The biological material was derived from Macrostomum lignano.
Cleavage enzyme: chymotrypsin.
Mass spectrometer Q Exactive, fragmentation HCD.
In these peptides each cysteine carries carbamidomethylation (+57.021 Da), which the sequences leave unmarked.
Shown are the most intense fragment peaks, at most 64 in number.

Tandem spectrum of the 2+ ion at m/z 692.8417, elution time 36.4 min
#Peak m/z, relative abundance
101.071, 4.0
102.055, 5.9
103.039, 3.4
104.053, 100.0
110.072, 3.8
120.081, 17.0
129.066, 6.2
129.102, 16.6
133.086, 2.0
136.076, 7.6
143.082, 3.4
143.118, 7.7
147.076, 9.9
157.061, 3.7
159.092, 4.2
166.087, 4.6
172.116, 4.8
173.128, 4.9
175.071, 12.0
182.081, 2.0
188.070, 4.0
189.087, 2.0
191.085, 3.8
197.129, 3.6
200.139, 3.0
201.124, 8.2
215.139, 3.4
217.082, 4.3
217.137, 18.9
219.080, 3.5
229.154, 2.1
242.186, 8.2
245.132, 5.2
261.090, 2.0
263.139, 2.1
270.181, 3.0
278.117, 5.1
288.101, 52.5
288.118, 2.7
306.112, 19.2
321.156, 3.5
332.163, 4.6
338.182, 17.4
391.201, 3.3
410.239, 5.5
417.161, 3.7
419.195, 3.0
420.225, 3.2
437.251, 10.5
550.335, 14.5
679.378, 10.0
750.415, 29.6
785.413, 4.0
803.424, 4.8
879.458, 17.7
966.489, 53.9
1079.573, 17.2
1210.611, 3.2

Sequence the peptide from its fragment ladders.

Precursor m/z 692.8417 at 2+ works out to 1383.669 Da neutral mass.

We read the y series from the C-terminus, starting from water plus a proton (19.018):
y1 182.081: +163.063 = Y
y2 338.182: +156.101 = R
y3 437.251: +99.069 = V
y4 550.335: +113.084 = L/I
y5 679.378: +129.043 = E
y6 750.415: +71.037 = A
y7 879.458: +129.043 = E
y8 966.489: +87.031 = S
y9 1079.573: +113.084 = L/I
y10 1210.611: +131.038 = M
Gap between the last y ion and the whole peptide (MH+): 174.07 = a mass that would fit S + S

Start at 1.007 (a proton) and follow the b series from the N-terminus:
b2 175.071: +174.064 = a mass that would fit S + S
b3 306.112: +131.041 = M
b4 419.195: +113.083 = L/I

The steps fix [174.064 Da]MLSEAELVRY, where a mass stands for residues that they leave open. L is written for L/I.

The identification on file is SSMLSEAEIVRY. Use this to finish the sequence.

174.064: SS, 174.064 by calculation
Calculated mass 1383.670 Da; observed 1383.669 Da.

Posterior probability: 99%
Interpreted peaks: 182.081: y1, 338.182: y2, 437.251: y3, 550.335: y4, 679.378: y5, 750.415: y6, 879.458: y7, 966.489: y8, 1079.573: y9, 1210.611: y10, 175.071: b2, 306.112: b3, 419.195: b4, 321.156: y2-NH3, 420.225: y3-NH3, 157.061: b2-H2O, 288.101: b3-H2O, 147.076: a2, 278.117: a3, 391.201: a4, 173.128: LS-CO internal, 189.087: SE-CO internal, 191.085: SM-CO internal, 201.124: LS internal, 217.082: SE internal, 217.137: ML-CO internal, 219.080: SM internal, 245.132: ML internal, 288.118: SEA internal, 332.163: SML internal, 417.161: SEAE internal, 102.055: imm. E, 104.053: imm. M, 136.076: imm. Y